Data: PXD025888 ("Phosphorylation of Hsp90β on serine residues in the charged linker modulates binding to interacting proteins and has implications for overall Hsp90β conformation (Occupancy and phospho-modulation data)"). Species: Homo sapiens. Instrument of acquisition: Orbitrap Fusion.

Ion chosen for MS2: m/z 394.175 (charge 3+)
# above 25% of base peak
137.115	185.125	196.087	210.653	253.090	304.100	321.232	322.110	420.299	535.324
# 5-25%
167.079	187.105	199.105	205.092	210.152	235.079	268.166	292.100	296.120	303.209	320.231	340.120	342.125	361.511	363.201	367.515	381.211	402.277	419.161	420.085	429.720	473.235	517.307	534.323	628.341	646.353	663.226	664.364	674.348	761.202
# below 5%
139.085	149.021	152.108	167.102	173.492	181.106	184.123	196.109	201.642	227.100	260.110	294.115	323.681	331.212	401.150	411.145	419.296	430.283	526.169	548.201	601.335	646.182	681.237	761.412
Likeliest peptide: HDS(+79.97)PEDVK(+8.01)R(+10.01) [secure, 99%]
Modifications: phosphorylation on S3, a heavy SILAC label on K8 and a heavy SILAC label on R9
Formula: C32[13C]12H72N9[15N]6O20P
Monoisotopic mass: 1179.5040 Da
Matched intensity: 65%
Protein: Stress-induced-phosphoprotein 1 (STIP1, P31948)
Taxon: Homo sapiens
Order taken from the database: H1-D2
Fragment ions:
  185.125 y1+
  321.232 y2+
  420.299 y3+
  210.653 y3++
  535.324 y4+
  268.166 y4++
  664.364 y5+
  761.412 y6+
  381.211 y6++
  253.090 b2+
  420.085 b3+
  646.182 b5+
  761.202 b6+
  517.307 y4-H2O+
  646.353 y5-H2O+
  323.681 y5-H2O++
  473.235 y8-H3PO4++
  235.079 b2-H2O+
  322.110 b3-H3PO4+
  419.161 b4-H3PO4+
  548.201 b5-H3PO4+
  663.226 b6-H3PO4+
  361.511 precursor-H3PO4+++
  199.105 int. PE-CO
  227.100 int. PE
  342.125 int. PED